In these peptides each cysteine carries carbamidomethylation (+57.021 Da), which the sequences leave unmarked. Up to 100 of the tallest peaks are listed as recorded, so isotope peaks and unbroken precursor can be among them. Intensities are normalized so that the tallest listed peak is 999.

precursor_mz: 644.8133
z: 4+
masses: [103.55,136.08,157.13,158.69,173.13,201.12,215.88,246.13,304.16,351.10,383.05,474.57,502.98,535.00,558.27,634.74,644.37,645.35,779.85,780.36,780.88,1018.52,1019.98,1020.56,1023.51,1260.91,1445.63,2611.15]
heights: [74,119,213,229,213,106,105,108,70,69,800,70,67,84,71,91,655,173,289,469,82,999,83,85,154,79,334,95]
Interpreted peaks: 304.16 = y2, 1018.52 = y8, 1445.63 = b14, 779.85 = b15^2+
Possible identities:
* ERADGTGPTKGDMEIPFEEVLER [0.60]
Measured neutral mass: 2575.224 Da

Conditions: Taxonomy: Homo sapiens. The sample: strain: HCT116; material: cells; treatment: DSP crosslinking; extract: immunoprecipitation, on-bead tryptic digest. The enzyme used for digestion was trypsin. Data were collected on Q Exactive Plus. Charge deconvolution was applied to those fragments whose charge was readable.